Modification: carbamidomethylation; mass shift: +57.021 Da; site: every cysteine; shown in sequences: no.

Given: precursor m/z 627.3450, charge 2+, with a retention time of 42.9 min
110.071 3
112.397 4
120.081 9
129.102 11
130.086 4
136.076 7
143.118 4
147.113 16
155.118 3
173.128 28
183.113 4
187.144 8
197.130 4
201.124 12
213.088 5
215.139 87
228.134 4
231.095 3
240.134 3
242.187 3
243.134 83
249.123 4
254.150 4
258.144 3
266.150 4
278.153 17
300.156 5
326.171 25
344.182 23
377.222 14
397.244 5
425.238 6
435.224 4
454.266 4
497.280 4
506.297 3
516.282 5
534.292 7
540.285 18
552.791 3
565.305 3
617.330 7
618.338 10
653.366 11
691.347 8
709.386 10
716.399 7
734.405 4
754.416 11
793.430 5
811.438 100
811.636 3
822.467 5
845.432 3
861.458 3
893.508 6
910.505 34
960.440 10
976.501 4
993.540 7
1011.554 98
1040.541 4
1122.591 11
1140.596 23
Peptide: IETVGTLYVMK
Chance of being right: 99%
Runners-up: -
Elemental formula: C57H96N12O17S | Theoretical neutral mass: 1252.6737 Da | Precursor error: +1.4 ppm | Matched intensity: 79% | Bonds covered: 10 of 10 | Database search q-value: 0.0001 | Observed mass: 1252.675 Da | Order not shown by the fragments: none
Annotation: 129.10 y1-H2O+, 130.09 y1-NH3+, 136.08 imm(Y), 147.11 y1+, 173.13 int(TV-CO), 183.11 int(TV-H2O), 201.12 int(TV), 215.14 a2+, 240.13 int(TVG-H2O), 243.13 b2+, 258.14 int(TVG), 278.15 y2+, 326.17 b3-H2O+, 344.18 b3+, 377.22 y3+, 425.24 b4-H2O+, 435.22 int(GTLY), 497.28 y9-H2O++, 540.29 y4+, 618.34 prec-H2O++, 653.37 y5+, 754.42 y6+, 793.43 y7-H2O+, 811.44 y7+, 910.51 y8+, 993.54 y9-H2O+, 1011.55 y9+, 1122.59 y10-H2O+, 1140.60 y10+

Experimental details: Source organism: Scophthalmus maximus. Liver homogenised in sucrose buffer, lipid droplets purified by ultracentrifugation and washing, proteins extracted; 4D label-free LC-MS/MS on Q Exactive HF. Conditions of this sample: material: liver lipid droplets; time: 48 hours post-injection; treatment: PBS injection (control). Digestion of the proteins employed trypsin. Spectra from Q Exactive HF, fragmentation method HCD.